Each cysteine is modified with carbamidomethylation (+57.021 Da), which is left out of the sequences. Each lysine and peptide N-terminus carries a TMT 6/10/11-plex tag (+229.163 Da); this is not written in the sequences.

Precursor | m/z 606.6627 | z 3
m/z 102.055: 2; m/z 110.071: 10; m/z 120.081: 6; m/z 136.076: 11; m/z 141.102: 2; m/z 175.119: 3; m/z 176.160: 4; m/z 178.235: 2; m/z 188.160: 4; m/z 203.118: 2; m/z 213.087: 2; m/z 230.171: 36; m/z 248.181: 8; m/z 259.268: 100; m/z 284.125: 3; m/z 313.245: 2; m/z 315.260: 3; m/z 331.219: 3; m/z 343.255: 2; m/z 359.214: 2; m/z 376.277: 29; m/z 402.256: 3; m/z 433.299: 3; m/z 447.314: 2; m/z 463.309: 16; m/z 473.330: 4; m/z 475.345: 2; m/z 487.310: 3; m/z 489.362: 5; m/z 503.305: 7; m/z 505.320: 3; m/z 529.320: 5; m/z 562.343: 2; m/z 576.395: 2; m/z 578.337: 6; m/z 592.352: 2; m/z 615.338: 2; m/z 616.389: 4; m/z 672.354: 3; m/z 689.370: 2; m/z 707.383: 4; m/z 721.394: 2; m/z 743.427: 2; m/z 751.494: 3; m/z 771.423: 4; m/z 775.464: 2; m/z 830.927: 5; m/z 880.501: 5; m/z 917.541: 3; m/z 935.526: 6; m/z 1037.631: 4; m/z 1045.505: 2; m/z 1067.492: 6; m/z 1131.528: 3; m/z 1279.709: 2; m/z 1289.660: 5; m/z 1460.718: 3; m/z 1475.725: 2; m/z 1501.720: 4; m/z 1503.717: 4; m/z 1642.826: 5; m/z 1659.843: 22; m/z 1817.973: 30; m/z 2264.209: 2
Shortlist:
1. LADENSADVYLK with a sodium ion in place of a proton (+21.982 Da); the site is not settled: 40%
Neutral mass: 1816.966 Da
Explained peaks:
tag ion	230.171
prec	1817.973
y1	376.277
imm(Y)	136.076
b8	1067.492
y2	489.362
y9	1289.660
b3	529.320
y4	751.494
a1	315.260
b1	343.255
y11	1475.725
imm(E)	102.055

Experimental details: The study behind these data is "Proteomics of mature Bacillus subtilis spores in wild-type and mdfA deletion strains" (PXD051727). Taxonomy: Bacillus subtilis PY79. Conditions of this sample: strain: PY79; material: mature spores; extract: high pH reversed-phase peptide fraction; fraction: 3. Digestion was done with trypsin. The instrument was Orbitrap Fusion.